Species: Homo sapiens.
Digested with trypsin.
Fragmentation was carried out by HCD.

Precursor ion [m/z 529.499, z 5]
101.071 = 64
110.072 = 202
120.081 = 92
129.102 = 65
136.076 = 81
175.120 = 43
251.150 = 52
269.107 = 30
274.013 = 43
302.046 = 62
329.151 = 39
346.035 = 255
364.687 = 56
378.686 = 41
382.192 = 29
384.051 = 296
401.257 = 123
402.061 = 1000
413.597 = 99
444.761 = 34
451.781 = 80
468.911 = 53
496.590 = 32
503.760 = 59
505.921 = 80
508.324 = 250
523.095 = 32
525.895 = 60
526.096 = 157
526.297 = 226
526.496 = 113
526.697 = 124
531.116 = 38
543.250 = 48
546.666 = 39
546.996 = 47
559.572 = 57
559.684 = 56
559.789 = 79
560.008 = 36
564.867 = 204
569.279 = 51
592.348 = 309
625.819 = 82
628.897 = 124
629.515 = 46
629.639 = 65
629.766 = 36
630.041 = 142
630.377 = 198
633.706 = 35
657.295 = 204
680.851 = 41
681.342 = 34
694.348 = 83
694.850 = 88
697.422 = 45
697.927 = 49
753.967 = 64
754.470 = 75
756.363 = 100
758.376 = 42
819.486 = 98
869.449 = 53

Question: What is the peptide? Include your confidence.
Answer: EREQNVLHMLHQILTPFLLRR, very strong, 99%

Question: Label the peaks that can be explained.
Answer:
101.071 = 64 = imm(Q)
110.072 = 202 = imm(H)
120.081 = 92 = imm(F)
129.102 = 65 = unknown
136.076 = 81 = unknown
175.120 = 43 = y1
251.150 = 52 = LH internal
269.107 = 30 = HM internal
274.013 = 43 = unknown
302.046 = 62 = unknown
329.151 = 39 = b5²⁺
346.035 = 255 = unknown
364.687 = 56 = unknown
378.686 = 41 = b6²⁺
382.192 = 29 = LHM internal
384.051 = 296 = unknown
401.257 = 123 = y6²⁺
402.061 = 1000 = unknown
413.597 = 99 = unknown
444.761 = 34 = unknown
451.781 = 80 = y7²⁺
468.911 = 53 = unknown
496.590 = 32 = unknown
503.760 = 59 = b8²⁺
505.921 = 80 = b12³⁺
508.324 = 250 = y8²⁺
523.095 = 32 = unknown
525.895 = 60 = prec-H2O⁵⁺
526.096 = 157 = prec-NH3⁵⁺
526.297 = 226 = prec-NH3⁵⁺ 13C
526.496 = 113 = prec-NH3⁵⁺ 13C2
526.697 = 124 = prec-NH3⁵⁺ 13C3
531.116 = 38 = unknown
543.250 = 48 = b4
546.666 = 39 = y13³⁺
546.996 = 47 = y13³⁺ 13C
559.572 = 57 = unknown
559.684 = 56 = unknown
559.789 = 79 = unknown
560.008 = 36 = unknown
564.867 = 204 = y9²⁺
569.279 = 51 = b9²⁺
592.348 = 309 = y14³⁺
625.819 = 82 = b10²⁺
628.897 = 124 = y10²⁺
629.515 = 46 = unknown
629.639 = 65 = unknown
629.766 = 36 = unknown
630.041 = 142 = y15³⁺
630.377 = 198 = y15³⁺ 13C
633.706 = 35 = unknown
657.295 = 204 = b5
680.851 = 41 = unknown
681.342 = 34 = unknown
694.348 = 83 = b11²⁺
694.850 = 88 = b11²⁺ 13C
697.422 = 45 = y11²⁺
697.927 = 49 = y11²⁺ 13C
753.967 = 64 = y12²⁺
754.470 = 75 = y12²⁺ 13C
756.363 = 100 = b6
758.376 = 42 = b12²⁺
819.486 = 98 = y13²⁺
869.449 = 53 = b7

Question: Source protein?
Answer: Lymphoid-specific helicase (HELLS, Q9NRZ9), residues 431 to 451.

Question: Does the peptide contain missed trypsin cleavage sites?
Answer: Total missed: 2 (after R2 and R20).

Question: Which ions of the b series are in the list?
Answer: b4, b5, b6, b7, b8, b9, b10, b11 and b12.

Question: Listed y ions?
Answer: y1, y6, y7, y8, y9, y10, y11, y12, y13, y14 and y15.